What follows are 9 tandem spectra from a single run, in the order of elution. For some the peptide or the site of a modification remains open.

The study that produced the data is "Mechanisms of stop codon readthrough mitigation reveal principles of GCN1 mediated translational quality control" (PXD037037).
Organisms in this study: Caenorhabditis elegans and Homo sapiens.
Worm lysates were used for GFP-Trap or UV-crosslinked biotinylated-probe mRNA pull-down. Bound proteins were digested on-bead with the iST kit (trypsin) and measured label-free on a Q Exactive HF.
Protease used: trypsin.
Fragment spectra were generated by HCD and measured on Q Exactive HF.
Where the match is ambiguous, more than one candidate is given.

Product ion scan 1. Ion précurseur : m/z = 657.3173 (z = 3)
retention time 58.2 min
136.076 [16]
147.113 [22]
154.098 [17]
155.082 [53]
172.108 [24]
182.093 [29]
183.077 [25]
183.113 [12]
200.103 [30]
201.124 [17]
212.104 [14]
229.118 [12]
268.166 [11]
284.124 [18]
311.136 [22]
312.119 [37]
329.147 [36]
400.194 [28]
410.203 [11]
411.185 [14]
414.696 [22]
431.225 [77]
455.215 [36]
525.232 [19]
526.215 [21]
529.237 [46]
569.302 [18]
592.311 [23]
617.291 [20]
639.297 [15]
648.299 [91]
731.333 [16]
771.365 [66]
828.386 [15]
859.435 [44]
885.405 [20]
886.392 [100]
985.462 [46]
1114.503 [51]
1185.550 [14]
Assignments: 147.113 = y1+ +K, 431.225 = y4+ +P(+15.99)GN, 617.291 = y6+ +GE, 731.333 = y7+ +N, 828.386 = y8+ +P, 414.696 = y8++, 885.405 = y9+ +G, 155.082 = b2+ +GP, 268.166 = b3+ +L, 592.311 = b7+, 859.435 = b10+ +PP(+15.99)G, 985.462 = parent++, 284.124 = int(GPE)
Sequences that fit: {"GPLGPP(+15.99)GPP(+15.99)GPEGPNGEP(+15.99)GNK": "moderate"}

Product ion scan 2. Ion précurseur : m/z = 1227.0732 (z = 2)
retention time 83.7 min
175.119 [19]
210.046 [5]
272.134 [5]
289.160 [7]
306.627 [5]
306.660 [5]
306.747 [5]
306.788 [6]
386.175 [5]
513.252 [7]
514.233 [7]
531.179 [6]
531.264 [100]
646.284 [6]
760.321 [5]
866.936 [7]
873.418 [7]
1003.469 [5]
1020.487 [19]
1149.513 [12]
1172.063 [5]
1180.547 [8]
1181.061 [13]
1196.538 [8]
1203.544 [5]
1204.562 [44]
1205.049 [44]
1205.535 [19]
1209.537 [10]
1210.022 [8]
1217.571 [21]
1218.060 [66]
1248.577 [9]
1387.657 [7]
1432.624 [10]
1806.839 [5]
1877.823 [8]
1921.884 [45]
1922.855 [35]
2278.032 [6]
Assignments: 175.119 = y1+ +R, 289.160 = y2+ +N, 531.264 = y4+ +QN, 646.284 = y5+ +D, 760.321 = y6+ +N, 873.418 = y7+ +I, 1020.487 = y8+ +F, 1149.513 = y9+ +E, 1248.577 = y10+ +V, 866.936 = y14++, 1432.624 = b13+, 1806.839 = b16+ +FIN, 1921.884 = b17+ +D, 2278.032 = b20+ +QNN, 272.134 = y2-NH3+, 386.175 = y3-NH3+, 513.252 = y4-H2O+, 514.233 = y4-NH3+, 1003.469 = y8-NH3+, 1387.657 = y11-NH3+, 1217.571 = parent-H2O++, 1218.060 = parent-NH3++
Sequences that fit: {"TGSQGQ(+0.98)C(+57.02)TQVRVEFINDQNNR with an M+1 precursor": "low", "TGSQ(+0.98)GQC(+57.02)TQVRVEFINDQNNR with an M+1 precursor": "very low", "TGSQGQC(+57.02)TQ(+0.98)VRVEFINDQNNR with an M+1 precursor": "very low"}
Organism: Caenorhabditis elegans

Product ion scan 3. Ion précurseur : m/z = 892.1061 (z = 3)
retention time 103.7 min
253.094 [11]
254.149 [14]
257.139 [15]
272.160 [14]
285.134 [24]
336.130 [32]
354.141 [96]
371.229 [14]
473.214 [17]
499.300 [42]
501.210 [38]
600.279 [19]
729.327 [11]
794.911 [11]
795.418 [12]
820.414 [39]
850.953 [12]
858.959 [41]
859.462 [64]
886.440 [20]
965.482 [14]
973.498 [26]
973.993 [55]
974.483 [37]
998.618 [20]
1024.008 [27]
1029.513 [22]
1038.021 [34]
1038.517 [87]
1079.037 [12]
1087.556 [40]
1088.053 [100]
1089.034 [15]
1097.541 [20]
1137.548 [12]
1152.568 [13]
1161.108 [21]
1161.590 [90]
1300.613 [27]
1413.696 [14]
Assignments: 998.618 = y8+, 858.959 = y14++, 973.498 = y17++ +GGD, 1038.021 = y18++ +E, 1087.556 = y19++ +V, 1161.108 = y20++ +F, 354.141 = b3+ +TN(+0.98)H, 501.210 = b4+ +F, 600.279 = b5+ +V, 729.327 = b6+ +E, 1029.513 = y18-NH3++, 1079.037 = y19-NH3++, 1152.568 = y20-NH3++, 336.130 = b3-H2O+, 473.214 = a4+, 886.440 = parent-NH3+++, 859.462 = y14++ isotope, 973.993 = y17++ isotope, 1088.053 = y19++ isotope
Sequences that fit: {"TN(+0.98)HFVEGGDFGNREDQINNLLRK": "high"}
PTMs: deamidation on N2
Elemental formula: C114H176N36O39
Monoisotopic mass: 2673.2895 Da
Intensity explained: 55%
Organism: Caenorhabditis elegans

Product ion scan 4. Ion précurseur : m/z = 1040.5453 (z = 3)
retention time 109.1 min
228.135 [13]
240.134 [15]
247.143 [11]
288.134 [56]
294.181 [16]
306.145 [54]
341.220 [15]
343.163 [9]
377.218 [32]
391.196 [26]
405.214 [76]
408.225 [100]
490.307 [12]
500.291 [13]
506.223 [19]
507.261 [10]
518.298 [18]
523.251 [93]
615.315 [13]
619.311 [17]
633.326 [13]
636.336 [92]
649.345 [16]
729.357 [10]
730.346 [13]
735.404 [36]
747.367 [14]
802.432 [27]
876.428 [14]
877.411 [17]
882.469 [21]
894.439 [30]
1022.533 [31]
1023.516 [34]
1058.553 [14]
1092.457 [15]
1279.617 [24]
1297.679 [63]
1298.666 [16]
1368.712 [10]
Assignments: 1058.553 = y11+, 1297.679 = y14+ +PAA, 649.345 = y14++, 1368.712 = y15+ +A, 228.135 = b2+ +NL, 341.220 = b3+ +I, 802.432 = b8+
Sequences that fit: {"NLITSVSSGAGSGPAPAAAAAAPAAGGAAPAAETK(+58.01)K": "very low"}

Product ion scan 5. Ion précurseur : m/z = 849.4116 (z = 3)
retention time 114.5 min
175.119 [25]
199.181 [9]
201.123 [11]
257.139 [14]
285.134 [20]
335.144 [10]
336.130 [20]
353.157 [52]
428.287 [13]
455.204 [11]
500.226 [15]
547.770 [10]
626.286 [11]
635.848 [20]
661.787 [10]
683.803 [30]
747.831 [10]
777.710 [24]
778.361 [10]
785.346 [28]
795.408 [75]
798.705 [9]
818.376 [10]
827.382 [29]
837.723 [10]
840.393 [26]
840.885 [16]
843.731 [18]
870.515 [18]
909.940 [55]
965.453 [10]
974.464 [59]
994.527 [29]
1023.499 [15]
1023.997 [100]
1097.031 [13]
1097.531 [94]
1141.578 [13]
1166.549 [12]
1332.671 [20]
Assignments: 175.119 = y1+ +R, 870.515 = y7+, 635.848 = y10++ +RED, 795.408 = y13++ +FGN(+0.98), 909.940 = y16++ +GGD, 974.464 = y17++ +E, 1023.997 = y18++ +V, 1097.531 = y19++ +F, 777.710 = y20+++ +H, 353.157 = b3+ +TNH, 500.226 = b4+ +F, 965.453 = y17-H2O++, 335.144 = b3-H2O+, 336.130 = b3-NH3+, 843.731 = parent-NH3+++, 257.139 = int(HF-CO), 285.134 = int(HF)
Sequences that fit: {"TNHFVEGGDFGN(+0.98)REDQINNLLR": "high"}
PTMs: deamidation on N12
Elemental formula: C108H164N34O38
Monoisotopic mass: 2545.1946 Da
Intensity explained: 64%
Organism: Caenorhabditis elegans

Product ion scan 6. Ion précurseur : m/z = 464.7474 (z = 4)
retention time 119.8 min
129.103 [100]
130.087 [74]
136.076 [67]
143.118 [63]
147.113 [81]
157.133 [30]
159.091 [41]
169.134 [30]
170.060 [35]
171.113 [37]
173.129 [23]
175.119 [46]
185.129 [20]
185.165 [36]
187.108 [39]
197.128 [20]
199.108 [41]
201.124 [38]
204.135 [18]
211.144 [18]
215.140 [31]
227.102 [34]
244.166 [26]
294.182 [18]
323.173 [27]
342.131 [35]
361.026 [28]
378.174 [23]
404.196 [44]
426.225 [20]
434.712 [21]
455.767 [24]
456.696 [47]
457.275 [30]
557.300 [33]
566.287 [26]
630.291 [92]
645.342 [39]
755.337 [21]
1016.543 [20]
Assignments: 147.113 = y1+ +K, 1016.543 = y8+, 557.300 = y9++ +P, 404.196 = b4+, 630.291 = b6+ +PE, 129.103 = y1-H2O+, 130.087 = y1-NH3+, 342.131 = int(PED), 755.337 = int(PEDLYH), 136.076 = Imm-Y
Sequences that fit: {"KGM(+15.99)APELPEDLYHLVK": "high"}
PTMs: oxidation on M3
Elemental formula: C84H134N20O25S
Monoisotopic mass: 1854.9550 Da
Intensity explained: 38%
Organism: Caenorhabditis elegans

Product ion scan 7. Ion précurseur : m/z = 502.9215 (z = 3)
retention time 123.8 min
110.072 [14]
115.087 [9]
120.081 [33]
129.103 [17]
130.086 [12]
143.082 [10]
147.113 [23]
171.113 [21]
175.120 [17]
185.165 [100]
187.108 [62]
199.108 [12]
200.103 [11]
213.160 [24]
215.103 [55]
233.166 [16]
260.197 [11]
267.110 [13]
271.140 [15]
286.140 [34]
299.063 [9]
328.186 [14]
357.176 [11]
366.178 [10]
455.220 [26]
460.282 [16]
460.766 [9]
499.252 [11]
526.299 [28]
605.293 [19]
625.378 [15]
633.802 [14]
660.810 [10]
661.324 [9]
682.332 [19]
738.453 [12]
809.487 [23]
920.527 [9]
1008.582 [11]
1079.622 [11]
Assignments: 175.120 = y1+ +R, 460.282 = y4+ +LTA, 605.293 = y11++
Sequences that fit: {"VPTPDVSVVDLTAR plus a calcium ion in place of two protons (+37.947 Da), site not determined": "low"}

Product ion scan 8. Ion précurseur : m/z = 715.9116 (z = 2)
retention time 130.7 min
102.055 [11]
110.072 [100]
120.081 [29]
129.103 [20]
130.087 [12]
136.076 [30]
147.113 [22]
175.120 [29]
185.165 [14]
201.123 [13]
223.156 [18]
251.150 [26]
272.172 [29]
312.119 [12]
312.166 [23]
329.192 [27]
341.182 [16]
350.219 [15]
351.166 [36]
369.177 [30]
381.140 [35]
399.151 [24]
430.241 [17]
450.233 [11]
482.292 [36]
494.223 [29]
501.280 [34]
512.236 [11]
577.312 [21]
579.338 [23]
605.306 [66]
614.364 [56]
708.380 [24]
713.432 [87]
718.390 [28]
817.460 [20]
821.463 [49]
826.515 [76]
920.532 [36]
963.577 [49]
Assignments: 175.120 = y1+ +R, 329.192 = y3+ +PG, 430.241 = y4+ +T, 501.280 = y5+ +A, 614.364 = y6+ +I, 713.432 = y7+ +V, 826.515 = y8+ +L, 963.577 = y9+ +H, 482.292 = y9++, 369.177 = b4+, 605.306 = b6+ +VH, 718.390 = b7+ +L, 817.460 = b8+ +V, 312.166 = y3-NH3+, 351.166 = b4-H2O+, 450.233 = b5-H2O+, 341.182 = a4+, 577.312 = a6+, 201.123 = int(TV), 223.156 = int(HL-CO), 251.150 = int(HL), 350.219 = int(VHL), 110.072 = Imm-H
Sequences that fit: {"LN(-17.03)GTVHLVIATPGR": "moderate"}

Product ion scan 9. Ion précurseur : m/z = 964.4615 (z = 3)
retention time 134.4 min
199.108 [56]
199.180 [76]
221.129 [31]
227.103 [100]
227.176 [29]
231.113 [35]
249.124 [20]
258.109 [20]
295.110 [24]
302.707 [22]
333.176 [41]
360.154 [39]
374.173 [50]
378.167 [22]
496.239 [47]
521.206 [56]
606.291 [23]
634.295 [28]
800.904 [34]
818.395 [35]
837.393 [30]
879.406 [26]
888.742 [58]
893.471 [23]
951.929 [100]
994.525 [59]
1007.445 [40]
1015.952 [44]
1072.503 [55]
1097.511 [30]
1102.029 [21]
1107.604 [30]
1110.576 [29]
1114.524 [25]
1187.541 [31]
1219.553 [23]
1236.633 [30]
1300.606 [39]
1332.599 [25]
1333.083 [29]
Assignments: 333.176 = y3+ +GEK, 496.239 = y4+ +Y, 1097.511 = y11+, 837.393 = y16++, 951.929 = y19++ +GGD, 1015.952 = y20++ +Q, 1072.503 = y21++ +I, 1219.553 = y23++ +FM(+15.99), 1332.599 = y25++ +PE, 227.176 = b2+ +II, 1007.445 = y20-NH3++, 1300.606 = y25-CH4SO++, 199.180 = a2+, 374.173 = int(PEF), 521.206 = int(PEFM(+15.99)), 634.295 = int(PEFM(+15.99)I)
Sequences that fit: {"IIPEFM(+15.99)IQGGDFTRGN(+0.98)GTGGESIYGEK with an M+1 precursor": "high"}
PTMs: oxidation on M6 and deamidation on N16
Elemental formula: C126H192N32O44S
Monoisotopic mass: 2889.3491 Da
Intensity explained: 46%
Organism: Caenorhabditis elegans